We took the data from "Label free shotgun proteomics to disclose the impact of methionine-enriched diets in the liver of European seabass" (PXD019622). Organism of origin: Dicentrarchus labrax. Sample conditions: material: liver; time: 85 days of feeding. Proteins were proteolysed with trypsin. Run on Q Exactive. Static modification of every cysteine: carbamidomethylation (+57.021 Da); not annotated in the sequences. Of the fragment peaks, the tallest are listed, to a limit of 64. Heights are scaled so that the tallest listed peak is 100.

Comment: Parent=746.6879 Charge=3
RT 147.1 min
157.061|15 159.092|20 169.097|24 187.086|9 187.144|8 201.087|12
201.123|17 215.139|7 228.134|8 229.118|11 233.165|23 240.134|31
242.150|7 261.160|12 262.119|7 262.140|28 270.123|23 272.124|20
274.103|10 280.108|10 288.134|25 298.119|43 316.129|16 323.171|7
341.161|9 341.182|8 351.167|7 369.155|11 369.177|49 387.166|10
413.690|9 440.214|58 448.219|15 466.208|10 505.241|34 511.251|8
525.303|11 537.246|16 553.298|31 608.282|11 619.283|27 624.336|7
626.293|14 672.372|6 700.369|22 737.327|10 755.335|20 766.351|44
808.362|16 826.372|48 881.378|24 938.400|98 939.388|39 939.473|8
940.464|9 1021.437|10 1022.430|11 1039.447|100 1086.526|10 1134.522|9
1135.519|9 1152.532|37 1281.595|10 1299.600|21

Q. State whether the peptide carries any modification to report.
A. No.

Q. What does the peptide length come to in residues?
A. 20 residues.

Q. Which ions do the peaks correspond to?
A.
262.140: y2
448.219: y3
505.241: y4
619.283: y5
766.351: y6
881.378: y7
938.400: y8
1039.447: y9
1152.532: y10
1299.600: y11
316.129: b2
387.166: b3
626.293: b6
755.335: b7
826.372: b8
1086.526: b10
1021.437: y9-18
1022.430: y9-17
1134.522: y10-18
1281.595: y11-18
298.119: b2-18
369.155: b3-18
466.208: b4-18
537.246: b5-18
608.282: b6-18
737.327: b7-18
808.362: b8-18
288.134: a2
169.097: internal-AP
187.144: internal-LT-28
201.087: internal-AE
215.139: internal-LT
233.165: internal-LF-28
240.134: internal-APA
261.160: internal-LF
262.119: internal-FN
272.124: internal-AAE
274.103: internal-TGD
369.177: internal-PAAE
440.214: internal-PAAEA
553.298: internal-PAAEAL
159.092: immonium W
1135.519: y10-18+i

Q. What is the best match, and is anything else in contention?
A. {"EWAPAAEALFLTGDFNGWDK": 0.99}

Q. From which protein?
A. 1,4-alpha-glucan branching enzyme (gbe1b, A0A8C4IFP1), residues 76 to 95.

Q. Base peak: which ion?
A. m/z 1039.447 is due to y9, that is, the last 9 residues (TGDFNGWDK), charge 1+.

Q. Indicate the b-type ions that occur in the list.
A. b2, b3, b6, b7, b8 and b10.